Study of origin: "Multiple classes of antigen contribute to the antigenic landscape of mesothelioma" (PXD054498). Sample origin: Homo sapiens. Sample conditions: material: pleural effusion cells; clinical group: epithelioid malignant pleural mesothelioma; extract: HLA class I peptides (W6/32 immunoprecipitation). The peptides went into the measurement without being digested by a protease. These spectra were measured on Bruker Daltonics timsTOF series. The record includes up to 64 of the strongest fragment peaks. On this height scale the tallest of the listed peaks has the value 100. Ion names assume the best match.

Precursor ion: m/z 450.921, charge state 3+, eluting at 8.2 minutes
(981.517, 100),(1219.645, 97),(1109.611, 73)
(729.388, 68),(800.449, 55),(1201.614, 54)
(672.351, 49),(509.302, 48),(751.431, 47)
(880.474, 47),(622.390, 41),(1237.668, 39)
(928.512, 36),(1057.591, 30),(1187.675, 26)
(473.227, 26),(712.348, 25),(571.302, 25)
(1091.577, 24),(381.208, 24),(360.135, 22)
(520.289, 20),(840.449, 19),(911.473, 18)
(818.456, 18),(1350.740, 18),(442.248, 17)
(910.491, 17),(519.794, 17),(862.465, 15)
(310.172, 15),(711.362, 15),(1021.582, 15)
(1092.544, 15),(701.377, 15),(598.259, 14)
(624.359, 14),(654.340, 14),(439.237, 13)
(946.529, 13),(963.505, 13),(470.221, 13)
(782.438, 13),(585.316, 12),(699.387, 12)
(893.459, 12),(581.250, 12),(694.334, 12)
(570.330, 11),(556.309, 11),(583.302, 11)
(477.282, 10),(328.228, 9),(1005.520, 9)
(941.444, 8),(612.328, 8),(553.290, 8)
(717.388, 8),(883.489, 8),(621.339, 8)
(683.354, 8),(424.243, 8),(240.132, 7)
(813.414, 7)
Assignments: y2 = 310.172; int(KAK) = 328.228; int(TEE) = 360.135; y3 = 381.208; int(TEEL) = 473.227; y4 = 509.302; b5-NH3 = 583.302; y5 = 622.390; a6 = 701.377; b6-H2O = 711.362; b6-NH3 = 712.348; b6 = 729.388; y6 = 751.431; y7-H2O = 862.465; y7 = 880.474; y8-H2O = 963.505; y8 = 981.517; y9-H2O = 1091.577; y9 = 1109.611; y10-H2O = 1219.645; y10 = 1237.668; parent = 1350.740
Interpretation: IQKTEELKAKY
Probability: 99%
Modified residues: none | Monoisotopic mass: 1349.7555 Da | Explained intensity: 53% | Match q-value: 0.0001 | Taxon: Homo sapiens | Precursor neutral mass: 1349.741 Da